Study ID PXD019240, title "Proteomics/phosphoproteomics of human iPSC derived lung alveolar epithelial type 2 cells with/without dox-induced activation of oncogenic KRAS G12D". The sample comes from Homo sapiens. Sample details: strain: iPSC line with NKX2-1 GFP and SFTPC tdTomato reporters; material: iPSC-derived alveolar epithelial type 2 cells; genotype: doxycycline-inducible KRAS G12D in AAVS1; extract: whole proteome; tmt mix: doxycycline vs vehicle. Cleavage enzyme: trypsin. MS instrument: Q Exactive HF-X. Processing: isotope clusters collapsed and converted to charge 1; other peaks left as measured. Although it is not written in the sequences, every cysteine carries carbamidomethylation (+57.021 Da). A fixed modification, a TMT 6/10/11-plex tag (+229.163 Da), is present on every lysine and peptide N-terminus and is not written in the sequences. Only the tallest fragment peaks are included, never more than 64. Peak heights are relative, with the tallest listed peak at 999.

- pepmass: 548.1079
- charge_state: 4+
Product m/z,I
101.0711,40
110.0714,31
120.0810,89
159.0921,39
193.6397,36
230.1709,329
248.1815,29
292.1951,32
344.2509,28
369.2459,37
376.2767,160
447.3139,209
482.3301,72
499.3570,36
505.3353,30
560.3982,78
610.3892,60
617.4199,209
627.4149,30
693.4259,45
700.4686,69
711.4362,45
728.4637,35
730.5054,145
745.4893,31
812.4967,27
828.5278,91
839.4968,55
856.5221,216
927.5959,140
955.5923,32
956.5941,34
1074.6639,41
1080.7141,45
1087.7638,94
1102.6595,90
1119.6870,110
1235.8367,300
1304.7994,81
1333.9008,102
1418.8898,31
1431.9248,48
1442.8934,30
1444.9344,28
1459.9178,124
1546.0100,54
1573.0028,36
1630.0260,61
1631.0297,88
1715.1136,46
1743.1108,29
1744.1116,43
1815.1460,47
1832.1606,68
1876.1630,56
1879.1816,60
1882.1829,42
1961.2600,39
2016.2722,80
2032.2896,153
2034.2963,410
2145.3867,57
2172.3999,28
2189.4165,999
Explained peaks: 376.2767 y1; 447.3139 y2; 560.3982 y3; 617.4199 y4; 730.5054 y5; 1087.7638 y6; 1333.9008 y8; 193.6397 b1 2+; 499.3570 b2; 627.4149 b3; 728.4637 b4; 856.5221 b5; 955.5923 b6; 1102.6595 b7; 1459.9178 b8; 1573.0028 b9; 1630.0260 b10; 1743.1108 b11; 1444.9344 y9-NH3; 482.3301 b2-NH3; 610.3892 b3-NH3; 711.4362 b4-NH3; 839.4968 b5-NH3; 1442.8934 b8-NH3; 700.4686 a4; 828.5278 a5; 927.5959 a6; 1074.6639 a7; 1431.9248 a8; 1715.1136 a11; 2189.4165 parent; 101.0711 immonium Q; 120.0810 immonium F; 230.1709 intact tag; 956.5941 b6 isotope; 1631.0297 b10 isotope; 1744.1116 b11 isotope
Rank 1: RLQTQVFKLGLAK 0.99
Calculated monoisotopic mass: 2188.4028 Da | Mass error: -0.2 ppm | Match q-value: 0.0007 | Organism: Homo sapiens | Order not shown by the fragments: none